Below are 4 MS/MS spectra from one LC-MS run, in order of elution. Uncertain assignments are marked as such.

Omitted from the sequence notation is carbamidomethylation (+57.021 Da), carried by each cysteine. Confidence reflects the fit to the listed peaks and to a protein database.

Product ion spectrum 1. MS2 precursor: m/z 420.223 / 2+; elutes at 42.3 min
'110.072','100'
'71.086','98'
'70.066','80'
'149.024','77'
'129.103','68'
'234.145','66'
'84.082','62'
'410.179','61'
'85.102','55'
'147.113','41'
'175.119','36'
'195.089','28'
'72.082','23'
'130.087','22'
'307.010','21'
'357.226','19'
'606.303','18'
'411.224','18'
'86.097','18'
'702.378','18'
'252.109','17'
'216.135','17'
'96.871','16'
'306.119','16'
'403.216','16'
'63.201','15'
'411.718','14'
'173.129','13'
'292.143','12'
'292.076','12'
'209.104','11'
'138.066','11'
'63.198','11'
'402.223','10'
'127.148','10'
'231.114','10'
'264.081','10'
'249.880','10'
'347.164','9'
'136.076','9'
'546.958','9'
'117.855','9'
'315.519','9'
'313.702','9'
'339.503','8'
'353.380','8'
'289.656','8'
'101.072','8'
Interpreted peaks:
70.066 imm. P
72.082 imm. V
84.082 imm. K-NH3
110.072 imm. H
129.103 y1-H2O
130.087 y1-NH3
147.113 y1
195.089 b2
216.135 y2-H2O
234.145 y2
410.179 b4
606.303 b6
702.378 y7
Sequence: HGTNPVSK (98%)
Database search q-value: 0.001 | Protein match: S-adenosyl-L-methionine-dependent tRNA 4-demethylwyosine synthase (TYW1, Q08960)

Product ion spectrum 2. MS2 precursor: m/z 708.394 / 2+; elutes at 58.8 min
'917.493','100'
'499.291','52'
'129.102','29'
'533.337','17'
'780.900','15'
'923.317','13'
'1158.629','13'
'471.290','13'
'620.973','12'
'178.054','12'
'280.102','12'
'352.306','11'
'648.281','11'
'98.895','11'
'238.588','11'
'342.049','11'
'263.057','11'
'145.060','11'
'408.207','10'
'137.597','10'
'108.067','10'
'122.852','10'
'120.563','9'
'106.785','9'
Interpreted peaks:
129.102 y1-H2O
471.290 a5
499.291 b5
533.337 y5
917.493 y9
1158.629 y12
Sequence: KEAAVPATDTATIK (60%)

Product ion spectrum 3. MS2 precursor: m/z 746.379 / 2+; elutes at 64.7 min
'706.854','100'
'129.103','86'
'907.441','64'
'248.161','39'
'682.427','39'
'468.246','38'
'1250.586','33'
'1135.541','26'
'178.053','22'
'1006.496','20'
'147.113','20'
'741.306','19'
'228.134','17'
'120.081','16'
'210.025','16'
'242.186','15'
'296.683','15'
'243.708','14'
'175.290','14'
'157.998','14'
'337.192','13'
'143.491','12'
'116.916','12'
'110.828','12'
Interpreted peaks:
129.103 y1-H2O
147.113 y1
242.186 b2
248.161 y2
468.246 b4-H2O
907.441 y9
1006.496 y10
1135.541 y11
1250.586 y12
Sequence: LKDEVGELSASDTK (90%)
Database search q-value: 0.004 | Protein match: ATP-dependent helicase NAM7 (NAM7, P30771)

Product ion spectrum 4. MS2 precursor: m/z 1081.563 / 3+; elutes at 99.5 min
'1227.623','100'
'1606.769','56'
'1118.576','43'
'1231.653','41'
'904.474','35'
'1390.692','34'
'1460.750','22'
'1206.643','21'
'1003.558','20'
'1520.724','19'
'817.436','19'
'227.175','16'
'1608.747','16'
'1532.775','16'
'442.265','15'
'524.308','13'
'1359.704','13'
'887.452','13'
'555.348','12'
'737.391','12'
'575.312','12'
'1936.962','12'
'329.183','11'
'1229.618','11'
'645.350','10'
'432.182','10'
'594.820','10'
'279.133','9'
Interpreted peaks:
575.312 y5
594.820 b12-H2O²⁺
645.350 b13-H2O²⁺
817.436 y7
887.452 y8-NH3
904.474 y8
1118.576 y10
1206.643 b12
1231.653 y11
1359.704 y12
1460.750 y13
Sequence: LGHNGPLTTTTLTTTTTATQLDVSELSAIER (90%)
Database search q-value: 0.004 | Protein match: Anaphase-promoting complex subunit CDC16 (CDC16, P09798)

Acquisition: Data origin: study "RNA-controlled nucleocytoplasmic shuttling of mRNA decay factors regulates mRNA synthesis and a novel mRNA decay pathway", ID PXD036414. Species sampled: Saccharomyces cerevisiae. Recorded for this sample: treatment: anti-FLAG pull-down (bait Xrn1-FLAG); extract: SDS-PAGE in-gel tryptic digest. The peptides come from proteins digested with trypsin. For these measurements the instrument was Q Exactive and fragmentation was done by HCD.